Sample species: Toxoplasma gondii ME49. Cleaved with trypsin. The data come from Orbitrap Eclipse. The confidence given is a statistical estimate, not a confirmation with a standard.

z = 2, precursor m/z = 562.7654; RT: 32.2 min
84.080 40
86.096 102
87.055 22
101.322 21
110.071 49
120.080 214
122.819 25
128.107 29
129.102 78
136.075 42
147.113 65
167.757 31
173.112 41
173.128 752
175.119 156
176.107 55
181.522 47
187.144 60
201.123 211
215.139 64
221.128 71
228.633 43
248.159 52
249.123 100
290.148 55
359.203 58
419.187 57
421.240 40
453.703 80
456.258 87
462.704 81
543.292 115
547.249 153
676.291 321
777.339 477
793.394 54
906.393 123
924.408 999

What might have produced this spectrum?
SIFTEQEDR
Match confidence: almost certain

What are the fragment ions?
86.096 = imm. L/I; 120.080 = imm. F; 173.128 = a(2); 175.119 = y(1); 201.123 = b(2); 221.128 = int FT-CO; 249.123 = int FT; 290.148 = y(2); 419.187 = y(3); 453.703 = y(7)-H2O(2+); 462.704 = y(7)(2+); 547.249 = y(4); 676.291 = y(5); 777.339 = y(6); 906.393 = y(7)-H2O; 924.408 = y(7)

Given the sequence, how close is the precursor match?
The computed m/z is 562.7646; the error is therefore +1.5 ppm.